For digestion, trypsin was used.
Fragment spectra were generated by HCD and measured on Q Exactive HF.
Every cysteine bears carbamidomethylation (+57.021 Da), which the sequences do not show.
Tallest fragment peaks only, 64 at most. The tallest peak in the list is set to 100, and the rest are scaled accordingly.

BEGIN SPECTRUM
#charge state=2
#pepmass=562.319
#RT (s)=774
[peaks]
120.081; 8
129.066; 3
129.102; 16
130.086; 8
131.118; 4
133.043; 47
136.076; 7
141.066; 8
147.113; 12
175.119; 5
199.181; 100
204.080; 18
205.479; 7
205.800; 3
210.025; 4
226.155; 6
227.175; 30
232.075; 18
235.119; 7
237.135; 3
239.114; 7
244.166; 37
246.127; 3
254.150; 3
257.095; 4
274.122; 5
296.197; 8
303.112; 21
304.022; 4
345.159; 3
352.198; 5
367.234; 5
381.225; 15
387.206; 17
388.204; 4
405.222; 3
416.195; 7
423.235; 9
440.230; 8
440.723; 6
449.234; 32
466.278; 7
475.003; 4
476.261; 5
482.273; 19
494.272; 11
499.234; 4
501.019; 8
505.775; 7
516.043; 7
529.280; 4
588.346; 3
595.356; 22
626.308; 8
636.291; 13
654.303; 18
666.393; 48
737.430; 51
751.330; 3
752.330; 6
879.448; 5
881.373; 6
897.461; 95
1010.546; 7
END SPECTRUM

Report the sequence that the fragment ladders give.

At charge 2+, a precursor m/z of 562.319 gives a neutral mass of 1122.623 Da.

For the y series, read from the C-terminus and start from water plus a proton (19.018):
y1 147.113: +128.095 = K
y2 244.166: +97.053 = P
y3 381.225: +137.059 = H
y4 482.273: +101.048 = T
y5 595.356: +113.083 = L/I
y6 666.393: +71.037 = A
y7 737.430: +71.037 = A
y8 897.461: +160.031 = C(+57.02)
y9 1010.546: +113.085 = L/I
Whole peptide (MH+) minus the last y ion: 113.08 = L/I

Stepping through the b ions from the N-terminus, beginning from a proton (1.007):
b2 227.175: +226.168 = tentatively L/I + L/I
b3 387.206: +160.031 = C(+57.02)
b5 529.280: +142.074 = tentatively A + A

So the match is LLCAALTHPK, and its mass works out to 1122.622 Da. The ladders do not distinguish L from I.

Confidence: 99%
Annotated peaks: y1 at 147.113 | y2 at 244.166 | y3 at 381.225 | y4 at 482.273 | y5 at 595.356 | y6 at 666.393 | y7 at 737.430 | y8 at 897.461 | y8(2+) at 449.234 | y9 at 1010.546 | y9(2+) at 505.775 | b2 at 227.175 | b3 at 387.206 | b5 at 529.280 | y1-18 at 129.102 | y1-17 at 130.086 | y2-18 at 226.155 | y8-18 at 879.448 | y8-17(2+) at 440.723 | b4-18 at 440.230 | a2 at 199.181 | internal CA-28 at 204.080 | internal CA at 232.075 | internal HP at 235.119 | internal TH at 239.114 | internal LC-28 at 246.127 | internal LC at 274.122 | internal CAA at 303.112 | internal LCA at 345.159 | internal LTH at 352.198 | internal LCAA at 416.195 | internal ALTH at 423.235 | Imm-C(cam) at 133.043